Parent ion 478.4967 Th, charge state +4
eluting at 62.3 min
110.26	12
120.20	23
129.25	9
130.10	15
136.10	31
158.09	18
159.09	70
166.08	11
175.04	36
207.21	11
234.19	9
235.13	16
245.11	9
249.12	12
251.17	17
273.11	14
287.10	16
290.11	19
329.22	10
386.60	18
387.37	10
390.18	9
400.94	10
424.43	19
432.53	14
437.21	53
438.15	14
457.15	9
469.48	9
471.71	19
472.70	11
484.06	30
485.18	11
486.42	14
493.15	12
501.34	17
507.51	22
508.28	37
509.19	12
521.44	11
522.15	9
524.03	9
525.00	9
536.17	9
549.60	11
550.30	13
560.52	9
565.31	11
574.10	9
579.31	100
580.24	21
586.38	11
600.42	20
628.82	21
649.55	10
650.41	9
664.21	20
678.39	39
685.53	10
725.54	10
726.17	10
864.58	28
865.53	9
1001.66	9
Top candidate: NAYIHLTPHWVAAFDR
Assignment confidence: very strong, 99%
Other contenders: none
Error: -0.6 ppm
Cleavages seen: 10 of 15
Annotation:
579.31 → y5
159.09 → imm W
437.21 → y3
678.39 → y6
508.28 → y4
175.04 → y1
136.10 → imm Y
864.58 → y7
120.20 → imm F
580.24 → y5+i
600.42 → y10(2+)
290.11 → y2
158.09 → a2 or y1-NH3
501.34 → y8(2+)
438.15 → y3+i
273.11 → y2-NH3
509.19 → y4+i
725.54 → y12(2+)
1001.66 → y8
865.53 → y7+i

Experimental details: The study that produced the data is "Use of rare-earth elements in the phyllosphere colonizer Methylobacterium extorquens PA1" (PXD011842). Sample origin: Methylorubrum extorquens PA1. Sample conditions: strain: PA1; material: bacterial cells. enzyme=trypsin. Measured on Orbitrap Fusion (HCD). Fragments were measured at unit resolution, so match them within 0.5 m/z.